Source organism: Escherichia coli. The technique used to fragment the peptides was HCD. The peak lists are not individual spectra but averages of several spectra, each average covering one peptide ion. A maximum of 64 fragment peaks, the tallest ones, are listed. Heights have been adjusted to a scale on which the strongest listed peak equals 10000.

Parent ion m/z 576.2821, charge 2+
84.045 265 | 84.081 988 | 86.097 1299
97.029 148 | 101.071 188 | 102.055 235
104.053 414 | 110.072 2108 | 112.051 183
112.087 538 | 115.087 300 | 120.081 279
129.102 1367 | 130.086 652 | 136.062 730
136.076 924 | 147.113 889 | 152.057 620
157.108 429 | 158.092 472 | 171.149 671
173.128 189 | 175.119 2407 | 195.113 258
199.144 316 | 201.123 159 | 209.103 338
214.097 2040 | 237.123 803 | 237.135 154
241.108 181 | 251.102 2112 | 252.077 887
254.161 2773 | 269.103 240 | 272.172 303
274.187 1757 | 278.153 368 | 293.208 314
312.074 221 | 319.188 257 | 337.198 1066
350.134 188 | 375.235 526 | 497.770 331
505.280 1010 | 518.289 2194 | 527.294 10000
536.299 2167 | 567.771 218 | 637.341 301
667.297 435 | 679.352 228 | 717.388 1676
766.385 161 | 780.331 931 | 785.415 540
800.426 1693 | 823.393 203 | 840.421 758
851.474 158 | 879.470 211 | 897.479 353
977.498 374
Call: RPT[Phospho]GGVESLR (99%)
Theoretical neutral mass: 1150.5496 Da
Share of listed intensity explained: 45%
Cleavages seen: 4 of 9
Taxon: Escherichia coli
Stretches of unproven order: R1-P2, G4-E7, S8-L9
Peak identities: 175.119 = y1 | 375.235 = y3 | 717.388 = y7 | 254.161 = b2 | 157.108 = y1-H2O | 158.092 = y1-NH3 | 800.426 = y8-H3PO4 | 897.479 = y9-H3PO4 | 237.135 = b2-NH3 | 337.198 = b3-H3PO4 | 679.352 = b7-H3PO4 | 766.385 = b8-H3PO4 | 879.470 = b9-H3PO4 | 527.294 = prec-H3PO4++ | 567.771 = prec-NH3++ | 173.128 = internal-SL-CO | 201.123 = internal-SL | 84.045 = E-H2O immonium | 86.097 = L/I immonium | 102.055 = E immonium | 112.087 = R-NH3 immonium